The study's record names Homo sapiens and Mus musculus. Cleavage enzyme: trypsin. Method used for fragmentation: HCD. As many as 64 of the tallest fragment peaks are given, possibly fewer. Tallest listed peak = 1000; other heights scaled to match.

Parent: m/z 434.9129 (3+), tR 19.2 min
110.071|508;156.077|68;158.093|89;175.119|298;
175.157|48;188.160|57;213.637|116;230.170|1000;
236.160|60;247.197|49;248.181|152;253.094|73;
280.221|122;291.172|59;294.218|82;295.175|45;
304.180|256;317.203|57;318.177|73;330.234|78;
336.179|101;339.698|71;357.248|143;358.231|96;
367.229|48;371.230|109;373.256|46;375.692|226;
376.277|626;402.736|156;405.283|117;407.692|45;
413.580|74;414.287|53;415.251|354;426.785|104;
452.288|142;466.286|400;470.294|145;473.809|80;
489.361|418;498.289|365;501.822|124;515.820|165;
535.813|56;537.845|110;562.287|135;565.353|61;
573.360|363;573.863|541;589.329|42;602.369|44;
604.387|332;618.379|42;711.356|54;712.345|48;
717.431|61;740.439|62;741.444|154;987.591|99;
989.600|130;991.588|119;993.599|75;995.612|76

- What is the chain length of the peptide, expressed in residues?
  A total of 7 residues.

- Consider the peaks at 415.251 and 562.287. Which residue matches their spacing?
  gap=147.036; residue=methionine (M) with oxidation; residue mass=147.035

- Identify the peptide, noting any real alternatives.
  (tmt)-QGM(ox)HDLK(tmt) (confidence 0.99)

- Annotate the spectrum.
  immonium H (110.071), whole tag (230.170), a1 (330.234), b1 (358.231), y4^2+ (371.230), y1 (376.277), b5^2+ (407.692), precursor-64^3+ (413.580), b2 (415.251), y2 (489.361), b3-64 (498.289), b3 (562.287), y3 (604.387), y4 (741.444)

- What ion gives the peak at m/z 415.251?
  Ion: b2. m/z: 415.251. Corresponds to the first 2 residues (QG), charge 1+.

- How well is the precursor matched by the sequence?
  Calculated m/z 434.9129 implies an error of +0.1 ppm.

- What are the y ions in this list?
  y1, y2, y3 and y4.

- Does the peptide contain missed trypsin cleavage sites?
  Missed cleavages: none.